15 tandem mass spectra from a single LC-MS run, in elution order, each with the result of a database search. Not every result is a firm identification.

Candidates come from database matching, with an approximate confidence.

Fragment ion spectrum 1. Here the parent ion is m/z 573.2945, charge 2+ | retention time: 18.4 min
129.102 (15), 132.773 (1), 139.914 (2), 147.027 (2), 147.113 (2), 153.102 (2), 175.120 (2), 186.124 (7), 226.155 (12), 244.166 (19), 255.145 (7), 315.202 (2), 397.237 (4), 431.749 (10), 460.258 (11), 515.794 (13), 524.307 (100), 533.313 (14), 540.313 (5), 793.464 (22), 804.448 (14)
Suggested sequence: KGS(ph)PRPQAPK, confident
PTMs: phosphorylation on S3; Formula: C46H81N16O16P; Share of listed intensity explained: 87%; Cleavages seen: 6 of 9; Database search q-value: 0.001
Peak annotations: 129.102 [y1-H2O+]; 147.113 [y1+]; 186.124 [b2+]; 226.155 [y2-H2O+]; 244.166 [y2+]; 255.145 [b3-H3PO4+]; 315.202 [y3+]; 397.237 [y7++]; 431.749 [y8-H3PO4++]; 460.258 [y9-H3PO4++]; 524.307 [prec-H3PO4++]; 540.313 [y5+]; 793.464 [y7+]; 804.448 [b8-H3PO4+]

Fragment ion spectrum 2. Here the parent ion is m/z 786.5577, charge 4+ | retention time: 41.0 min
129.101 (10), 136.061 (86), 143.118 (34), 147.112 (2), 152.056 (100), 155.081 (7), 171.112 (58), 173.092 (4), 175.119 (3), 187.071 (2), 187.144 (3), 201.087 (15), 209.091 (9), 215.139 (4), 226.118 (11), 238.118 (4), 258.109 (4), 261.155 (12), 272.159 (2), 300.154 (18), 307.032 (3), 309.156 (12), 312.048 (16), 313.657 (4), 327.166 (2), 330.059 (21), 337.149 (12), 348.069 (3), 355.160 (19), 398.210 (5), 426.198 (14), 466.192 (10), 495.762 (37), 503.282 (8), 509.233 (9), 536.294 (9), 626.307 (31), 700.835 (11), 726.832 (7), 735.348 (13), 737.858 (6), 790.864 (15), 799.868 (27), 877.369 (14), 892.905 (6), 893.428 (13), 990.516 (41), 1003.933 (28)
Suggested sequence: VAEPGAEATS(ph)S(ph)TGEES(ph)GSEHPPAVPMHNK, doubtful / VAEPGAEAT(ph)S(ph)STGEES(ph)GSEHPPAVPMHNK, doubtful / VAEPGAEAT(ph)SS(ph)TGEES(ph)GSEHPPAVPMHNK, doubtful / VAEPGAEATS(ph)ST(ph)GEES(ph)GSEHPPAVPMHNK, doubtful
Peak annotations, taking the likeliest candidate: 129.101 [y1-H2O+]; 143.118 [a2+]; 147.112 [y1+]; 171.112 [b2+]; 226.118 [internal PGA]; 258.109 [internal GAE]; 261.155 [y2+]; 272.159 [a3+]; 300.154 [b3+]; 313.657 [y5++]; 355.160 [internal AEPG]; 398.210 [y3+]; 426.198 [internal PGAEA]; 495.762 [y9++]; 626.307 [y5+]; 700.835 [y13++]; 735.348 [y14-H3PO4++]; 799.868 [y15-H3PO4++]; 892.905 [y17-H3PO4++]; 990.516 [y9+]

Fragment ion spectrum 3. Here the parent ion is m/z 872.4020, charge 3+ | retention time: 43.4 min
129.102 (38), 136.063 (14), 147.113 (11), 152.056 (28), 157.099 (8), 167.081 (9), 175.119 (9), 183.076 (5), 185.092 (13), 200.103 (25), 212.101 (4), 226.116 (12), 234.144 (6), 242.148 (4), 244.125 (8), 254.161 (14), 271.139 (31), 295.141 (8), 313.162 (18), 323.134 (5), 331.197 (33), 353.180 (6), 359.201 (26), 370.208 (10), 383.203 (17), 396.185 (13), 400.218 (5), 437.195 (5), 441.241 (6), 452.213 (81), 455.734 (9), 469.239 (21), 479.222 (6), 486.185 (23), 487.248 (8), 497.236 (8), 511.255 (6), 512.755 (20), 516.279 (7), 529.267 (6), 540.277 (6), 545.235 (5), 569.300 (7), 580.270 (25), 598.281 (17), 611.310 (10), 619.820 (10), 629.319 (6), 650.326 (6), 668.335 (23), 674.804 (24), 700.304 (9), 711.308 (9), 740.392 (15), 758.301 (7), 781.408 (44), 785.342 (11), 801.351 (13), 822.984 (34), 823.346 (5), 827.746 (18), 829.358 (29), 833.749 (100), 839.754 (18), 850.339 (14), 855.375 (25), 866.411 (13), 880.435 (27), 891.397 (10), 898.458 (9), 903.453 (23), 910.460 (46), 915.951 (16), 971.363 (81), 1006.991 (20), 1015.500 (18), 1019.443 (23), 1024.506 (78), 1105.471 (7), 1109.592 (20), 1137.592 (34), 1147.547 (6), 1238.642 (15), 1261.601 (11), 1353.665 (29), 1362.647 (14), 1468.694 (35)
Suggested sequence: ALSEGHSM(ox)RSTC(cam)GSTRHSSLGDHK picked at isotope +1, tentative
Peak annotations: 129.102 [y1-H2O+]; 147.113 [y1+]; 200.103 [y3++]; 569.300 [y5+]; 829.358 [b8+]; 880.435 [y8+]; 1137.592 [y10+]

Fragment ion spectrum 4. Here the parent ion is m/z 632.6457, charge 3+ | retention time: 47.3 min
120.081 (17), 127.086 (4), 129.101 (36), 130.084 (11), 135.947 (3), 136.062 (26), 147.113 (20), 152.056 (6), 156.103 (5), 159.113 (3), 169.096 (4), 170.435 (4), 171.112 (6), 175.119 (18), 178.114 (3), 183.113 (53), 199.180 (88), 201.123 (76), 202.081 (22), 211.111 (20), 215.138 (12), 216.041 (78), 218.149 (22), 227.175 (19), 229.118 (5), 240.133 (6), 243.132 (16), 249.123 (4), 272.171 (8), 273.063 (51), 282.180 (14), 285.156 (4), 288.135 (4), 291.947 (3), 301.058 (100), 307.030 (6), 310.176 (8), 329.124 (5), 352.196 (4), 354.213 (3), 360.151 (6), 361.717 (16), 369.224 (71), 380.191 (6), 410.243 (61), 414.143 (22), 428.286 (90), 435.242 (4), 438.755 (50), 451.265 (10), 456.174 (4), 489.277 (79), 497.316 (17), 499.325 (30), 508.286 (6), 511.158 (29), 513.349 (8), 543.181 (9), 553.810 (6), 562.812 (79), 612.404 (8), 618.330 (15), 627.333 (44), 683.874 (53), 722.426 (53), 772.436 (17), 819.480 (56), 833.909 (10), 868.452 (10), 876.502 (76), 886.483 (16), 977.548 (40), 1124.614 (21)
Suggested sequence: EVGY(ph)LEFTGPPQKPPR picked at isotope +1, fairly confident
PTMs: phosphorylation on Y4; Formula: C84H128N21O27P; Share of listed intensity explained: 66%; Cleavages seen: 12 of 15; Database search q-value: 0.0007
Peak annotations: 120.081 [immonium F]; 175.119 [y1+]; 201.123 [a2+]; 215.138 [internal LE-CO]; 216.041 [immonium Y(ph)]; 229.118 [b2+]; 243.132 [internal LE]; 249.123 [internal FT]; 272.171 [y2+]; 273.063 [internal GY(ph)-CO]; 301.058 [internal GY(ph)]; 352.196 [y3-NH3+]; 354.213 [internal PQK]; 361.717 [y6++]; 369.224 [y3+]; 380.191 [internal GPPQ]; 410.243 [y7++]; 414.143 [internal GY(ph)L]; 438.755 [y8++]; 451.265 [internal PPQK]; 489.277 [y9++]; 497.316 [y4+]; 511.158 [b4-H2O+]; 543.181 [internal GY(ph)LE]; 553.810 [y10-H2O++]; 562.812 [y10++]; 618.330 [y11-H2O++]; 627.333 [y11++]; 683.874 [y12++]; 722.426 [y6+]; 819.480 [y7+]; 876.502 [y8+]; 977.548 [y9+]; 1124.614 [y10+]

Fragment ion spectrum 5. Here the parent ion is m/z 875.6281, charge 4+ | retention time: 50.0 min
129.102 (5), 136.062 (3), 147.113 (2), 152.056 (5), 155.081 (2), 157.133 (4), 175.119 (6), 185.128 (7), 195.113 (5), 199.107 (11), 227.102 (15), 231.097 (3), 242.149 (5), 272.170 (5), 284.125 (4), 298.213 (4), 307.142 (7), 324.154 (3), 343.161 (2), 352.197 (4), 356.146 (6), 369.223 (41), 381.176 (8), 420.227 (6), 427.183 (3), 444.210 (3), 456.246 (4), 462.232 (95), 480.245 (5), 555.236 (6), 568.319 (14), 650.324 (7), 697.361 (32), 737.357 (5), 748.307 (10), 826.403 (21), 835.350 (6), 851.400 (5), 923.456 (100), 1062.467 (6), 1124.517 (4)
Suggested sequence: GTEPS(ph)PGGT(ph)PQPSRPVS(ph)PAGPPEGVPEEAQPPR, doubtful / GTEPS(ph)PGGTPQPS(ph)RPVS(ph)PAGPPEGVPEEAQPPR, doubtful / GT(ph)EPS(ph)PGGTPQPSRPVS(ph)PAGPPEGVPEEAQPPR, doubtful
Peak annotations, taking the likeliest candidate: 155.081 [internal PG]; 175.119 [y1+]; 195.113 [internal PP]; 199.107 [internal EP-CO]; 227.102 [internal EP]; 231.097 [internal TE]; 272.170 [y2+]; 284.125 [internal PEG]; 324.154 [internal PPE]; 352.197 [y3-NH3+]; 356.146 [internal PEE]; 369.223 [y3+]; 381.176 [internal GPPE]; 427.183 [internal PEEA]; 462.232 [y8++]; 480.245 [internal PPEGV]; 555.236 [internal PEEAQ]; 568.319 [y5+]; 697.361 [y6+]; 826.403 [y7+]; 923.456 [y8+]

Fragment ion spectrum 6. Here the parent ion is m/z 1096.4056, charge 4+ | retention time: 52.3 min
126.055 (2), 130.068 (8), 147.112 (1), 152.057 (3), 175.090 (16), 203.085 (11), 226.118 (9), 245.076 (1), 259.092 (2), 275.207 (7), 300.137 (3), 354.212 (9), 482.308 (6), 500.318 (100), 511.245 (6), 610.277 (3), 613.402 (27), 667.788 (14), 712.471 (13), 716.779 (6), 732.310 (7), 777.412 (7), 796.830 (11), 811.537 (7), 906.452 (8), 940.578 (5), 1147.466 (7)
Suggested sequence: MAPPPKEVEEDS(ph)EDEEMS(ph)EDEEDDS(ph)S(ph)GEEVVIPQKK, tentative
Peak annotations: 147.112 [y1+]; 175.090 [a2+]; 203.085 [b2+]; 226.118 [internal PQ]; 245.076 [internal ED]; 259.092 [internal EE]; 275.207 [y2+]; 300.137 [b3+]; 354.212 [internal PQK]; 482.308 [y4-H2O+]; 500.318 [y4+]; 613.402 [y5+]; 712.471 [y6+]; 811.537 [y7+]; 940.578 [y8+]

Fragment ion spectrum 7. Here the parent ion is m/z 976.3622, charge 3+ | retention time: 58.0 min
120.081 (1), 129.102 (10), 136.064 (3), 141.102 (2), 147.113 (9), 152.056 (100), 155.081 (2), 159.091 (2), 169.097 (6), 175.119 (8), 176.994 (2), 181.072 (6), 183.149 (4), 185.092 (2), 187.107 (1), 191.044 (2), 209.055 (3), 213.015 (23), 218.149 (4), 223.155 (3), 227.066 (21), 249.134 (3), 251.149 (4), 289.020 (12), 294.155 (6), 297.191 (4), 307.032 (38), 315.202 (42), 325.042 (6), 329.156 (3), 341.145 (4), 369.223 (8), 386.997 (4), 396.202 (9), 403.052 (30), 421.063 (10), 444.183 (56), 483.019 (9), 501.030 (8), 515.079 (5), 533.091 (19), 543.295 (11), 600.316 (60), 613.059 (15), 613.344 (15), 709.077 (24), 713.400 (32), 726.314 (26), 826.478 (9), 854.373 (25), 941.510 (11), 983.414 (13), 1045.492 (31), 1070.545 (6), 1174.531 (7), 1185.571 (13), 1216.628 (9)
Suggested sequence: GRDDPGQQET(ph)DS(ph)S(ph)EDEDIIGPMPAK, fairly confident
PTMs: phosphorylation on T10, phosphorylation on S12 and phosphorylation on S13; Formula: C108H174N31O56P3S; Share of listed intensity explained: 42%; Cleavages seen: 15 of 24; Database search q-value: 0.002
Peak annotations: 129.102 [y1-H2O+]; 147.113 [y1+]; 218.149 [y2+]; 297.191 [y3-H2O+]; 315.202 [y3+]; 329.156 [b3+]; 444.183 [b4+]; 543.295 [y5+]; 600.316 [y6+]; 713.400 [y7+]; 726.314 [b7+]; 826.478 [y8+]; 854.373 [b8+]; 941.510 [y9+]; 983.414 [b9+]; 1070.545 [y10+]; 1185.571 [y11+]

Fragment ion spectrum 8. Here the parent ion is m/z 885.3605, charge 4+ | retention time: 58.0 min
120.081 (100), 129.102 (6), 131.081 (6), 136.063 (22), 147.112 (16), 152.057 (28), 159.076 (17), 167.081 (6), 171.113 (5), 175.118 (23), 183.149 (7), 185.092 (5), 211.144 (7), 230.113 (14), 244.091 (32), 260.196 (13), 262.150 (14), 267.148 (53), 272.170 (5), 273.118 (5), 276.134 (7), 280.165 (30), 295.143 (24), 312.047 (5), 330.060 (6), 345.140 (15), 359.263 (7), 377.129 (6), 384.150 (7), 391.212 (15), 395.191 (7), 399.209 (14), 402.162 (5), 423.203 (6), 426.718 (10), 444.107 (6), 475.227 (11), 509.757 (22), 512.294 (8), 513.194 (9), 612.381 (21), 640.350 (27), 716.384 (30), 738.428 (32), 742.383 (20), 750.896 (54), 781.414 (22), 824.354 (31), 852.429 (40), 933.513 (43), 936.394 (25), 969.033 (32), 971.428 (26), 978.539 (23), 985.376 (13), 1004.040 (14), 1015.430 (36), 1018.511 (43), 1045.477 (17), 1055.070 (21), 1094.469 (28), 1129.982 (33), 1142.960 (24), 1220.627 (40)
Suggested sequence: FFQGSQEFLASASAS(ph)AERSC(cam)T(ph)PS(ph)PDQISHR, doubtful / FFQGSQEFLASASASAERS(ph)C(cam)T(ph)PS(ph)PDQISHR, doubtful / FFQGSQEFLASASAS(ph)AERS(ph)C(cam)TPS(ph)PDQISHR, doubtful / FFQGSQEFLAS(ph)ASASAERSC(cam)T(ph)PS(ph)PDQISHR, doubtful
Peak annotations, taking the likeliest candidate: 120.081 [immonium F]; 175.118 [y1+]; 230.113 [internal ASA]; 267.148 [a2+]; 273.118 [internal QGS]; 295.143 [b2+]; 345.140 [internal SQE]; 399.209 [y3+]; 402.162 [internal GSQE]; 423.203 [b3+]; 426.718 [y7++]; 509.757 [y9-H3PO4++]; 512.294 [y4+]; 640.350 [y5+]; 824.354 [b7+]; 852.429 [y7+]; 971.428 [b8+]; 985.376 [y16-H3PO4++]; 1018.511 [y9-H3PO4+]

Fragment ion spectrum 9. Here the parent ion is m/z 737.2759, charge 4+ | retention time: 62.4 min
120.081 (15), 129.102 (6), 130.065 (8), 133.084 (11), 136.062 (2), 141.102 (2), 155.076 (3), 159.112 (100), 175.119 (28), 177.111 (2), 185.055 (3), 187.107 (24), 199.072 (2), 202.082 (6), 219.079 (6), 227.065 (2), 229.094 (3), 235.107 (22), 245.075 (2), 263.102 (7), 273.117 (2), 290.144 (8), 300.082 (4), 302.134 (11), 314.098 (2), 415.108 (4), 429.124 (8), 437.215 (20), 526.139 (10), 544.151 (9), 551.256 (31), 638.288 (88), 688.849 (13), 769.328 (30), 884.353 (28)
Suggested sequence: SVDFNNWKDWEDDS(ph)DEDMSNFDR, fairly confident
PTMs: phosphorylation on S14; Formula: C121H165N32O51PS; Share of listed intensity explained: 83%; Cleavages seen: 9 of 22; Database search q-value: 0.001
Peak annotations: 120.081 [immonium F]; 159.112 [a2+]; 175.119 [y1+]; 187.107 [b2+]; 202.082 [internal SN]; 219.079 [internal MS]; 227.065 [internal ED-H2O]; 229.094 [internal NN]; 235.107 [internal DF-CO]; 245.075 [internal ED]; 263.102 [internal DF]; 273.117 [y2-NH3+]; 290.144 [y2+]; 302.134 [b3+]; 437.215 [y3+]; 551.256 [y4+]; 638.288 [y5+]; 769.328 [y6+]; 884.353 [y7+]

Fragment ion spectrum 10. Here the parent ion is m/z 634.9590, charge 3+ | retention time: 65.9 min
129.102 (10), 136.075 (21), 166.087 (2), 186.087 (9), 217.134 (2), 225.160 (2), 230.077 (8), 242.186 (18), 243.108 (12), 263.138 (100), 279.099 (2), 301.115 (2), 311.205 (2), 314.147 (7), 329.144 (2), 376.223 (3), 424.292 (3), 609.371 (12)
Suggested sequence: KLS(ph)LGQYDNDAGGQLPF, fairly confident
PTMs: phosphorylation on S3; Formula: C81H124N21O30P; Share of listed intensity explained: 93%; Cleavages seen: 4 of 16; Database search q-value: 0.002
Peak annotations: 136.075 [immonium Y]; 166.087 [y1+]; 186.087 [internal GQ]; 225.160 [b2-NH3+]; 230.077 [internal DN]; 242.186 [b2+]; 243.108 [internal GGQ]; 263.138 [y2+]; 279.099 [internal YD]; 301.115 [internal NDA]; 311.205 [b3-H3PO4+]; 314.147 [internal AGGQ]; 376.223 [y3+]; 424.292 [b4-H3PO4+]; 609.371 [b6-H3PO4+]

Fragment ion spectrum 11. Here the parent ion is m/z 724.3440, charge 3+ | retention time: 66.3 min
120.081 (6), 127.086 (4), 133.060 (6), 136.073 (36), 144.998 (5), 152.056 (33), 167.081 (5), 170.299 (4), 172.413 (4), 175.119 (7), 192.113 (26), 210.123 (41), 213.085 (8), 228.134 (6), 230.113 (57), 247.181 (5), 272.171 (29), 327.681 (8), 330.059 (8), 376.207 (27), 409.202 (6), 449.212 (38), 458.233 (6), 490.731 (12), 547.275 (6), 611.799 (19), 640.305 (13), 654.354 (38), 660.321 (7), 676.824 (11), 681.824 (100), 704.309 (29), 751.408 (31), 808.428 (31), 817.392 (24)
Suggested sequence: ETYYLSDS(ph)PLLGPPVGEPR picked at isotope +1, doubtful / ETY(ph)YLSDSPLLGPPVGEPR picked at isotope +1, doubtful / ETYYLS(ph)DSPLLGPPVGEPR picked at isotope +1, doubtful / ETYY(ph)LSDSPLLGPPVGEPR picked at isotope +1, doubtful
Peak annotations, taking the likeliest candidate: 136.073 [immonium Y]; 175.119 [y1+]; 213.085 [b2-H2O+]; 272.171 [y2+]; 327.681 [y6++]; 376.207 [y7++]; 458.233 [y4+]; 654.354 [y6+]; 751.408 [y7+]; 808.428 [y8+]

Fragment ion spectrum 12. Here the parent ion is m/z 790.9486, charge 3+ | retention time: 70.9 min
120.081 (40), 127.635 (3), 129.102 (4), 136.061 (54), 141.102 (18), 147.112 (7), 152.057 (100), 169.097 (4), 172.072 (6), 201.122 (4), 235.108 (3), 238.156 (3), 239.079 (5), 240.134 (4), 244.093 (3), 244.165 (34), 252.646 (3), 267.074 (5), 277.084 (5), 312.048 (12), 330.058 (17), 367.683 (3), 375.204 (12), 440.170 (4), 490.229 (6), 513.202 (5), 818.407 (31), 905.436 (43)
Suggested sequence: S(ph)VAS(ph)NQS(ph)EM(ox)EFSSLQDMPK, fairly confident
PTMs: phosphorylation on S1, phosphorylation on S4, phosphorylation on S7 and oxidation on M9; Formula: C87H142N23O44P3S2; Share of listed intensity explained: 48%; Cleavages seen: 7 of 18; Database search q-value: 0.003
Peak annotations: 120.081 [immonium F]; 129.102 [y1-H2O+]; 147.112 [y1+]; 169.097 [b2-H3PO4+]; 201.122 [internal SL]; 235.108 [internal FS]; 239.079 [a2+]; 240.134 [b3-H3PO4+]; 244.093 [internal QD]; 244.165 [y2+]; 267.074 [b2+]; 277.084 [internal EM(ox)]; 375.204 [y3+]; 490.229 [y4+]; 818.407 [y7+]; 905.436 [y8+]

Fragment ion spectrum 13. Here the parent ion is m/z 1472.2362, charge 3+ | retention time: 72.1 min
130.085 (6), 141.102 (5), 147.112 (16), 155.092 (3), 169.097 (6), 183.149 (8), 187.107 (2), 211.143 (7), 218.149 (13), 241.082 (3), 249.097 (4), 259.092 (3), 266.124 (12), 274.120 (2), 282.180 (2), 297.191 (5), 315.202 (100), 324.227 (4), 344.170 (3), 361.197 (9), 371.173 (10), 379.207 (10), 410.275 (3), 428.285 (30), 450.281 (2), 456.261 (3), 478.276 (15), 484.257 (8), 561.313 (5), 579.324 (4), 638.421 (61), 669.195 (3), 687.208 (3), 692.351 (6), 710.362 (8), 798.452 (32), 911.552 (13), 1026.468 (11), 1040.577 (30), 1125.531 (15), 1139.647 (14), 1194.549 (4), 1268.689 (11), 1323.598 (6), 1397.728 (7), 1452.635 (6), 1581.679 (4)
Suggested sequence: HQIVTMSNDVS(ph)EEES(ph)EEEEEDS(ph)DEEEVELC(cam)PILPAK, fairly confident
PTMs: phosphorylation on S11, phosphorylation on S15, phosphorylation on S22 and carbamidomethylation on C30; Formula: C171H271N42O84P3S2; Share of listed intensity explained: 94%; Cleavages seen: 17 of 35; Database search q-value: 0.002
Peak annotations: 130.085 [y1-NH3+]; 141.102 [internal PA-CO]; 147.112 [y1+]; 169.097 [internal PA]; 183.149 [internal PI-CO]; 211.143 [internal PI]; 218.149 [y2+]; 241.082 [internal EE-H2O]; 249.097 [b2-NH3+]; 259.092 [internal EE]; 266.124 [b2+]; 274.120 [internal LC(cam)]; 282.180 [internal LPA]; 297.191 [y3-H2O+]; 315.202 [y3+]; 324.227 [internal PIL]; 361.197 [b3-H2O+]; 371.173 [internal LC(cam)P]; 379.207 [b3+]; 410.275 [y4-H2O+]; 428.285 [y4+]; 450.281 [a4+]; 478.276 [b4+]; 484.257 [internal LC(cam)PI]; 561.313 [b5-H2O+]; 579.324 [b5+]; 638.421 [y6+]; 692.351 [b6-H2O+]; 710.362 [b6+]; 798.452 [y7+]; 1026.468 [b9+]; 1040.577 [y9+]; 1125.531 [b10+]; 1139.647 [y10+]; 1194.549 [b11-H3PO4+]; 1268.689 [y11+]; 1323.598 [b12-H3PO4+]; 1397.728 [y12+]; 1452.635 [b13-H3PO4+]; 1581.679 [b14-H3PO4+]

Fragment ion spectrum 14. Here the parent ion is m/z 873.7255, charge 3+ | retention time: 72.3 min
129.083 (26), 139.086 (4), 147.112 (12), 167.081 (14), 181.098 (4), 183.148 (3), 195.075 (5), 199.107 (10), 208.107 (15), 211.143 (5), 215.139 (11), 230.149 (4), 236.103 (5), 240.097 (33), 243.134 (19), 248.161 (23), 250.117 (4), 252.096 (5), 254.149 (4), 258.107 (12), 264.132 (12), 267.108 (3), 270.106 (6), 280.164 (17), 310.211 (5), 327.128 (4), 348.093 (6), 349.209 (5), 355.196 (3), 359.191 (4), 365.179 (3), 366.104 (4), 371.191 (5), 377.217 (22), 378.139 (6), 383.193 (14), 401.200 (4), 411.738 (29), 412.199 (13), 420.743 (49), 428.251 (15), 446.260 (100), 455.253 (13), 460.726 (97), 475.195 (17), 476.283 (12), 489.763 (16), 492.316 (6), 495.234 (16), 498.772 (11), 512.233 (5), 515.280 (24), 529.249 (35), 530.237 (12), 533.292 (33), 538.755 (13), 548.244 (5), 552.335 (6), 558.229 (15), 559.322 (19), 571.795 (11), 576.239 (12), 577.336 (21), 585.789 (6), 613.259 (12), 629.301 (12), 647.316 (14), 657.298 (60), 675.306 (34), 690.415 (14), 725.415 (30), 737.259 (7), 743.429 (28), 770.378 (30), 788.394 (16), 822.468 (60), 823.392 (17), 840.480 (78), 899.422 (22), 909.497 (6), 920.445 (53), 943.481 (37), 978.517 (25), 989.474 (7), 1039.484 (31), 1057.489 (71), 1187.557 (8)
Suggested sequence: TPS(ph)PLVLEGT(ph)IEQSSPPLS(ph)PTTK, tentative / TPS(ph)PLVLEGTIEQS(ph)SPPLS(ph)PTTK, doubtful / TPS(ph)PLVLEGTIEQSS(ph)PPLS(ph)PTTK, doubtful / T(ph)PSPLVLEGT(ph)IEQSSPPLS(ph)PTTK, doubtful
Peak annotations, taking the likeliest candidate: 147.112 [y1+]; 181.098 [b2-H2O+]; 183.148 [internal PL-CO]; 199.107 [b2+]; 211.143 [internal PL]; 215.139 [internal LE-CO]; 230.149 [y2-H2O+]; 240.097 [internal EQ-H2O]; 243.134 [internal LE]; 248.161 [y2+]; 258.107 [internal EQ]; 310.211 [internal PLV]; 348.093 [b3-H2O+]; 349.209 [y3+]; 365.179 [b4-H3PO4+]; 366.104 [b3+]; 371.191 [internal IEQ]; 378.139 [internal S(ph)PL]; 411.738 [y8-H3PO4++]; 412.199 [y7++]; 428.251 [y4-H2O+]; 446.260 [y4+]; 455.253 [y9-H3PO4++]; 460.726 [y8++]; 475.195 [internal PS(ph)PL]; 495.234 [y9-H2O++]; 498.772 [y10-H3PO4++]; 515.280 [y5-H3PO4+]; 538.755 [y10-H2O++]; 548.244 [a5+]; 552.335 [internal PLVLE]; 558.229 [b5-H2O+]; 576.239 [b5+]; 577.336 [b6-H3PO4+]; 613.259 [y5+]; 647.316 [a6+]; 657.298 [b6-H2O+]; 675.306 [b6+]; 690.415 [b7-H3PO4+]; 725.415 [y7-H3PO4+]; 770.378 [b7-H2O+]; 788.394 [b7+]; 822.468 [y8-H3PO4+]; 823.392 [y7+]; 899.422 [b8-H2O+]; 909.497 [y9-H3PO4+]; 920.445 [y8+]; 989.474 [y9-H2O+]; 1057.489 [b10-H3PO4+]

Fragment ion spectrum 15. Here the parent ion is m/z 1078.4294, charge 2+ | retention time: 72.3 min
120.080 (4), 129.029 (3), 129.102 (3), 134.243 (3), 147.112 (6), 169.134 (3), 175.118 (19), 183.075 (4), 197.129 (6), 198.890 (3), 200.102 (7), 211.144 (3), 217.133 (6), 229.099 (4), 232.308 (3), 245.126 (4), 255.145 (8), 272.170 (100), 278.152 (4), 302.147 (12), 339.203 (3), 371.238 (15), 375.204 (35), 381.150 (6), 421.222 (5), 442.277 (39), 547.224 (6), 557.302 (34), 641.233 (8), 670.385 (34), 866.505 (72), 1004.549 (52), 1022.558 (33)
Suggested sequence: AGMS(ph)SNQS(ph)ISS(ph)PVLDAVPR, doubtful / AGMSS(ph)NQS(ph)ISS(ph)PVLDAVPR, doubtful / AGMS(ph)S(ph)NQSISS(ph)PVLDAVPR, doubtful
Peak annotations, taking the likeliest candidate: 169.134 [internal PV-CO]; 175.118 [y1+]; 197.129 [internal PV]; 255.145 [y2-NH3+]; 272.170 [y2+]; 371.238 [y3+]; 442.277 [y4+]; 557.302 [y5+]; 670.385 [y6+]; 866.505 [y8+]; 1022.558 [y10-H3PO4+]

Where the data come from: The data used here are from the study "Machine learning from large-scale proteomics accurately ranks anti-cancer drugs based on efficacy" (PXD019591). This sample is of Homo sapiens origin. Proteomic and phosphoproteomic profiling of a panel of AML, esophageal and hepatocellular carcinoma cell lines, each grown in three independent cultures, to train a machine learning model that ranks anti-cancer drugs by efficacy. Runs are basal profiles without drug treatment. Experimental condition: material: cancer cell line. For digestion, trypsin was used. Source instrument: Q Exactive Plus.